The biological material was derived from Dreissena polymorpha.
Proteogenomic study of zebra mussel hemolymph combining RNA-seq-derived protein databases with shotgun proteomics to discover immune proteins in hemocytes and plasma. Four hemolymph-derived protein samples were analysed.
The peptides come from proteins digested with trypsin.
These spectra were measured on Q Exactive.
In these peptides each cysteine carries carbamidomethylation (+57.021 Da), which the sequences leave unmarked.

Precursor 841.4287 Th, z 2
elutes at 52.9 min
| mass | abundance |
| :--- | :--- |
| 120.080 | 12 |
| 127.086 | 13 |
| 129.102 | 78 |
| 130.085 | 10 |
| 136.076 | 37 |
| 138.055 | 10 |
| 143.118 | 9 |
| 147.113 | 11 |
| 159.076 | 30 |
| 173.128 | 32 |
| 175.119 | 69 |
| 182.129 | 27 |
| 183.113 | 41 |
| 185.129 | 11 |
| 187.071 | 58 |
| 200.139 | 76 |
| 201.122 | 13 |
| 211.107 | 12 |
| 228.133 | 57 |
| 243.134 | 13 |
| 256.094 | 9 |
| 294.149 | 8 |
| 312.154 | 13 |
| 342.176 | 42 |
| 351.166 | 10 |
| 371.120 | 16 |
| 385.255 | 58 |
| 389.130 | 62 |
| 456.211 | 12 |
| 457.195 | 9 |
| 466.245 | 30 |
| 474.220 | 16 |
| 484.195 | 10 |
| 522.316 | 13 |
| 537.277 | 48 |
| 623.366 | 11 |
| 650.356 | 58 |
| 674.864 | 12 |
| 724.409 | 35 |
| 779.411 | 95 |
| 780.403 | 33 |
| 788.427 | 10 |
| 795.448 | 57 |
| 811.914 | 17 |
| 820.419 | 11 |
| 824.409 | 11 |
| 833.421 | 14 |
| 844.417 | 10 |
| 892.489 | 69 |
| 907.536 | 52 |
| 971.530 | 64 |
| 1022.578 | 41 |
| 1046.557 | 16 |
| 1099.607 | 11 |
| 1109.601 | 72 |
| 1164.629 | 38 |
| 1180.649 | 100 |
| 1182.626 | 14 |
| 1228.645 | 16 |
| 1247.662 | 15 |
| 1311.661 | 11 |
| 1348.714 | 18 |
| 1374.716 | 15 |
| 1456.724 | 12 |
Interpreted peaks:
m/z 159.076: a2
m/z 175.119: y1
m/z 187.071: b2
m/z 256.094: b3-H2O
m/z 371.120: b4-H2O
m/z 385.255: y3
m/z 389.130: b4
m/z 522.316: y4
m/z 623.366: y5
m/z 724.409: y6
m/z 795.448: y7
m/z 1022.578: y9
m/z 1109.601: y10
m/z 1180.649: y11
Call: DASDIASNLATTHPIR [0.99]
PTMs: none
Molecular formula: C70H116N22O26
Calculated monoisotopic mass: 1680.8431 Da
Precursor mass error: -0.2 ppm
Matched intensity: 33%
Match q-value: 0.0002
Neutral mass: 1680.843 Da
Stretches of unproven order: D1-A2, S3-D4, N8-L9, P14-I15